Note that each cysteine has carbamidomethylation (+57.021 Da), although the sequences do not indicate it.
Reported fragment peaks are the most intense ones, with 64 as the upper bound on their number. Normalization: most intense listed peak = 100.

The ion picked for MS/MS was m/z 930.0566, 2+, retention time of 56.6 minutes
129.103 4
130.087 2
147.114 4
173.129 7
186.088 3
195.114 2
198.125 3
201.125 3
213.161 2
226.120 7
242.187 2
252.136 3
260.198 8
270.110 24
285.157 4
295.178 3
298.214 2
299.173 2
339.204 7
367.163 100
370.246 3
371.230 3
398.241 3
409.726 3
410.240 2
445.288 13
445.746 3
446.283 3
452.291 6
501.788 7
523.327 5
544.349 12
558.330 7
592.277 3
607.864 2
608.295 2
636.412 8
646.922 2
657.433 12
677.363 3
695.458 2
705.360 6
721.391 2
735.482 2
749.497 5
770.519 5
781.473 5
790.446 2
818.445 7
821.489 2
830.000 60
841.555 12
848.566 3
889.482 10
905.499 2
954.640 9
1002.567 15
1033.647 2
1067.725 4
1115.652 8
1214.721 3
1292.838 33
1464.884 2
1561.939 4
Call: SLPPGDPQLIAIIVGQLK
Conf.: 0.99
Mods: none | Formula: C86H147N21O24 | Calculated mass: 1858.0928 Da | Precursor error: +3.2 ppm | Intensity explained: 74% | Bonds covered: 12 of 17 | From protein: Biorientation of chromosomes in cell division protein 1-like 2 (BOD1L2, Q8IYS8) | Protein positions: 30-47 | Taxon: Homo sapiens | Measured neutral mass: 1858.099 Da | Residues the ladder does not order: S1-L2, G5-D6, P7-Q8, V14-Q16
Peak labels: 129.10 -> y1-H2O | 130.09 -> y1-NH3 | 147.11 -> y1 | 173.13 -> a2 | 201.13 -> b2 | 242.19 -> y2-H2O | 252.14 -> int(PPG) | 260.20 -> y2 | 270.11 -> int(PGD) | 285.16 -> int(VGQ) | 298.21 -> int(LIA) | 299.17 -> int(GQL) | 339.20 -> int(PQL) | 367.16 -> int(PPGD) | 370.25 -> y3-H2O | 371.23 -> y3-NH3 | 398.24 -> int(IVGQ) | 452.29 -> int(PQLI) | 523.33 -> int(PQLIA) | 544.35 -> y5 | 592.28 -> int(PPGDPQ) | 636.41 -> int(PQLIAI) | 646.92 -> y12²⁺ | 657.43 -> y6 | 770.52 -> y7 | 781.47 -> y15²⁺ | 821.49 -> y16-NH3²⁺ | 830.00 -> y16²⁺ | 841.56 -> y8 | 954.64 -> y9 | 1067.73 -> y10 | 1292.84 -> y12 | 1464.88 -> y14 | 1561.94 -> y15

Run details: Sample: Homo sapiens. Peptide fragmentation: HCD.